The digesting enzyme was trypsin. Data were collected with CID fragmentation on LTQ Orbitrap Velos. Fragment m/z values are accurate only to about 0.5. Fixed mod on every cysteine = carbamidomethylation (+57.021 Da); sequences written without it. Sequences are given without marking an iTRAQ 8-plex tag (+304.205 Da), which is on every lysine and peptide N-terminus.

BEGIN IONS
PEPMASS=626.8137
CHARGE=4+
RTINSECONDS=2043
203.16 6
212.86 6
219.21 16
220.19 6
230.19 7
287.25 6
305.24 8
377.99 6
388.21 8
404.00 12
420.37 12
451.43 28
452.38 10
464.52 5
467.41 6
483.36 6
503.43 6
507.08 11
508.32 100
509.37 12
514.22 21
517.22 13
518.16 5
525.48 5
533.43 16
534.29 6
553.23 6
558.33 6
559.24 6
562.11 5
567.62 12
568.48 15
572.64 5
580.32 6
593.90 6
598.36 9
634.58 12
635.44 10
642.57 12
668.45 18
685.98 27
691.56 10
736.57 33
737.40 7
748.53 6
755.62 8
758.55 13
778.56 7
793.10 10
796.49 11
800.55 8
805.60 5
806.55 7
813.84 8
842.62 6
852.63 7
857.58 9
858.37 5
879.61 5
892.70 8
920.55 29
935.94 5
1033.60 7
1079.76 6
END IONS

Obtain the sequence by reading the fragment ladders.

The precursor's neutral mass is 2503.226 Da, given m/z 626.8137 and charge 4+.

Take water plus a proton (19.018) as the start and read the y series from the C-terminus:
y1 451.43: +432.41 = K(+304.21)
y2 508.32: +56.89 = G
y3 668.45: +160.13 = C(+57.02)
y4 755.62: +87.17 = S
y5 842.62: +87.00 = S
Last y ion to MH+: 1661.61 = residues not identified by this step

b ions: N-terminus first, starting mass one proton (1.007):
b1 420.37: +419.36 = D with the terminal +304.21
b2 533.43: +113.06 = L/I
b3 634.58: +101.15 = T
b4 691.56: +56.98 = G
b5 748.53: +56.97 = G
b6 805.60: +57.07 = G
b7 920.55: +114.95 = D
b8 1033.60: +113.05 = L/I

From b 1033.60, y 842.62 and the neutral mass: 629.02 = residues not identified by this step

Sequence with mass gaps: DLTGGGDL<gap 629.02>SSCGK. Mass does not tell L from I, so L stands for either.

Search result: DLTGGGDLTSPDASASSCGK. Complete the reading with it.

- TSPDASA: calculated 629.266, observed 629.02
Total: 2503.232 Da calculated, 2503.226 Da from the precursor.

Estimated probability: 99%
Assigned peaks:
451.43 y1
508.32 y2
668.45 y3
755.62 y4
842.62 y5
593.90 y9 2+
642.57 y10 2+
685.98 y11 2+
736.57 y12 2+
793.10 y13 2+
935.94 y17 2+
420.37 b1
533.43 b2
634.58 b3
691.56 b4
748.53 b5
805.60 b6
920.55 b7
1033.60 b8
796.49 b14 2+
452.38 y1 isotope
509.37 y2 isotope
534.29 b2 isotope